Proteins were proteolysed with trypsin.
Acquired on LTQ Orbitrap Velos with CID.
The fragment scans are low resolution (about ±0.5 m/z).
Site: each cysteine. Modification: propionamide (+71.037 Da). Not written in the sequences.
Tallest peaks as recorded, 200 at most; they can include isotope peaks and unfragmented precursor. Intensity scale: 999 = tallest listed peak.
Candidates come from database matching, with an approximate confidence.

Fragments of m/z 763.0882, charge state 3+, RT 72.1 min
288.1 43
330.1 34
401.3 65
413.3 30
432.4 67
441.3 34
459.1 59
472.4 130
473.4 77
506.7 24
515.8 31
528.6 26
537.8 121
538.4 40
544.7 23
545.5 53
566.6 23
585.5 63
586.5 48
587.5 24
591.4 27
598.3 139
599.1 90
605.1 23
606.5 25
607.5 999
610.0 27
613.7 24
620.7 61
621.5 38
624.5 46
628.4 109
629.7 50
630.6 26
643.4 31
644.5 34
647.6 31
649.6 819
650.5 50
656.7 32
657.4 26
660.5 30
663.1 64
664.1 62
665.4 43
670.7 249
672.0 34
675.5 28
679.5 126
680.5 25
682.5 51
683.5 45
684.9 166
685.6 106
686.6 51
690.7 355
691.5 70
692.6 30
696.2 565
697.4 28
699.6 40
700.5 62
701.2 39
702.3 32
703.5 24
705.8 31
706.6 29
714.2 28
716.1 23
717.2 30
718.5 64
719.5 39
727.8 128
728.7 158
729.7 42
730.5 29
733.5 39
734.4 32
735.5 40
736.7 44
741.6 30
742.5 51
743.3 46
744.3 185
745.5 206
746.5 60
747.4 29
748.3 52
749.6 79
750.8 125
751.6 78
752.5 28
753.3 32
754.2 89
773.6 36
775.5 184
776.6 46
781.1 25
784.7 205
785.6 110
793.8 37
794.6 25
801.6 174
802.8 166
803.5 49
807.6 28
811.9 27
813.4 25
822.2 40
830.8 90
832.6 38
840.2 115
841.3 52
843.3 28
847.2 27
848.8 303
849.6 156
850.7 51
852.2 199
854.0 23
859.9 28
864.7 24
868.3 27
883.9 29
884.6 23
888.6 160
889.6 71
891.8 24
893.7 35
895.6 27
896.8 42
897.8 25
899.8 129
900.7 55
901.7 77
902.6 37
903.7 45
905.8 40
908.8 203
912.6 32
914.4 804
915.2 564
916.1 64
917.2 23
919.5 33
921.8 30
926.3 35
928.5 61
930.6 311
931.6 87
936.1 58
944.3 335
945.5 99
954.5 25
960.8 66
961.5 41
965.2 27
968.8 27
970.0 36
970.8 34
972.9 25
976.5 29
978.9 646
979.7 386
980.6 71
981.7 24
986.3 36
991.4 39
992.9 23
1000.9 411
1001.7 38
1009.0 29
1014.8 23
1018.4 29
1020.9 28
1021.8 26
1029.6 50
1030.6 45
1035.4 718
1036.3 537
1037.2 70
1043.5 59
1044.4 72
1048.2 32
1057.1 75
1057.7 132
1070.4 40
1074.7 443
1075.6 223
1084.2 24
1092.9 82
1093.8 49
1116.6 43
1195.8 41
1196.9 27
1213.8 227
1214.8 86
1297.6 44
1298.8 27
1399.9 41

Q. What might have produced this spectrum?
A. RFQPVFIGEPSVEDTIAILR, probability 99%

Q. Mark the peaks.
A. 607.5 is y11²⁺, 1074.7 is b9, 1000.9 is b18²⁺, 944.3 is b17²⁺, 930.6 is y8, 1213.8 is y11, 1075.6 is b9+i, 908.8 is b16²⁺, 852.2 is b15²⁺, 744.3 is b13²⁺, 775.5 is b6, 801.6 is y7 or b14²⁺, 888.6 is b7, 472.4 is y4, 679.5 is b12²⁺, 537.8 is b9²⁺, 628.4 is b5, 830.8 is y15²⁺, 931.6 is y8+i, 1214.8 is y11+i, 889.6 is b7+i, 432.4 is b3, 585.5 is y5, 776.6 is b6+i, 1399.9 is y13

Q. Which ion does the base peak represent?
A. Peak m/z 607.5 -> y11²⁺: the last 11 residues (PSVEDTIAILR), charge 2+.

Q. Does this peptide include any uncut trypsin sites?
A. Yes; the enzyme missed 1, after R1.

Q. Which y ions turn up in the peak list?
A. y4, y5, y8, y11, y13 and y15.

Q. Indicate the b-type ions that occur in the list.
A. b3, b5, b6, b7, b9, b12, b13, b15, b16, b17 and b18.